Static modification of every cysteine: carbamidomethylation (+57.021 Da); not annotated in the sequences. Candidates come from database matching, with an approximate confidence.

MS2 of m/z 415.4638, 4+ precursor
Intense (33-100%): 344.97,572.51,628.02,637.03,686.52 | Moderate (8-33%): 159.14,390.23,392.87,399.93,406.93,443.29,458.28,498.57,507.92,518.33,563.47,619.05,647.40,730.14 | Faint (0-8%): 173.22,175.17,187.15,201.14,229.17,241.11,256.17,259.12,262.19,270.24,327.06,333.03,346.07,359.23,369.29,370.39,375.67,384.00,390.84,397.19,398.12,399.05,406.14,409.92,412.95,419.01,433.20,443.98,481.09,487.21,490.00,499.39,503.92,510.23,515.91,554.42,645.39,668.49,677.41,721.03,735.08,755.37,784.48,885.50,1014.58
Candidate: ISSVEEETHEKKSR - 99%
PTMs: none | Bond coverage: 12 of 13 | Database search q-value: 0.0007 | From protein: Myomesin-1 isoform X1 (MYOM1, A0ABM5GB75) | Residues: 203-216 | Neutral mass: 1657.826 Da | Residues whose order the peaks leave open: I1-S2
Ions assigned: 175.17 = y1, 262.19 = y2, 390.23 = y3, 518.33 = y4, 647.40 = y5, 784.48 = y6, 392.87 = y6^2+, 885.50 = y7, 443.29 = y7^2+, 1014.58 = y8, 507.92 = y8^2+, 572.51 = y9^2+, 637.03 = y10^2+, 686.52 = y11^2+, 458.28 = y11^3+, 730.14 = y12^2+, 201.14 = b2, 645.39 = b6, 563.47 = y9-18^2+, 628.02 = y10-18^2+, 270.24 = b3-18, 369.29 = b4-18, 173.22 = a2

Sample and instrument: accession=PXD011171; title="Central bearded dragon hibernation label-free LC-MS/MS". The biological material was derived from Pogona vitticeps. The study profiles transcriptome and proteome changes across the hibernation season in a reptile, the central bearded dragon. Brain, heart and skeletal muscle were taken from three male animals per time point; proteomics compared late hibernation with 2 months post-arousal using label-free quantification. The protein sample was treated with trypsin for digestion. The measurements were made on Orbitrap Fusion Lumos. Expect fragment mass errors of up to 0.5 m/z.